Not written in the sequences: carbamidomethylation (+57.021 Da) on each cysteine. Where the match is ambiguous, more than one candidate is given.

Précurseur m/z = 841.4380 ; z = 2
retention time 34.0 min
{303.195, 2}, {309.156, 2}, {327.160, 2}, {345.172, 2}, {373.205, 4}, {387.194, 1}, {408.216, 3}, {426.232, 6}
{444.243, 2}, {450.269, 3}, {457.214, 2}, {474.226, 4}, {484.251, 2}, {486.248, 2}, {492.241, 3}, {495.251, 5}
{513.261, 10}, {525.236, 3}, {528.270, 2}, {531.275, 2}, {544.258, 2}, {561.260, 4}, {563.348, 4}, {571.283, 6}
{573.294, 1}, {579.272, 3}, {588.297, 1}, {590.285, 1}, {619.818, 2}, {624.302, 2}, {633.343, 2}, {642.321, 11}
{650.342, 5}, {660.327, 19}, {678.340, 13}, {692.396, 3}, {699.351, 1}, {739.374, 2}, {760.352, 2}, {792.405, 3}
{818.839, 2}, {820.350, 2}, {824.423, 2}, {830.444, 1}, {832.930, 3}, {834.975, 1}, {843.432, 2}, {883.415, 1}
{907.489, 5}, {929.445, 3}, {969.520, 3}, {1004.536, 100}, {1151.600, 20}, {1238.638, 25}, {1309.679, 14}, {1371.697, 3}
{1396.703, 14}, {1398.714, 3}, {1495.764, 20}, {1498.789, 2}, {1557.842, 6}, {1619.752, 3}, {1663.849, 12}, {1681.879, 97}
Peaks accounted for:
y4+: 450.269
y5+: 563.348
y6+: 692.396
y8+: 907.489
y9+: 1004.536
y10+: 1151.600
y11+: 1238.638
y11++: 619.818
y12+: 1309.679
y13+: 1396.703
y14+: 1495.764
b4+: 373.205
b5+: 444.243
b6+: 531.275
b7+: 678.340
y14-H2O++: 739.374
b5-H2O+: 426.232
b6-H2O+: 513.261
b7-H2O+: 660.327
p-NH3++: 832.930
p+: 1681.879
Plausible peptides: {"VSVSASFPQSEIFGVK": "very strong"}
Monoisotopic mass: 1680.8723 Da | Precursor error: -6.4 ppm | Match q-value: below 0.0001 | Order not fixed by the main ion series: V1-S2, Q9-S10, F13-K16

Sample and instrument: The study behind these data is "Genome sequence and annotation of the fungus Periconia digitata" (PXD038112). The specimen is from Periconia digitata. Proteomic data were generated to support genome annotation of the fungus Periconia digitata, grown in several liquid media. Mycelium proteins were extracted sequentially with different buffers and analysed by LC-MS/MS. Sample conditions: strain: Y3 (CNCM I-4278); material: mycelium. Enzymatic digestion was performed using trypsin. Run on timsTOF Pro.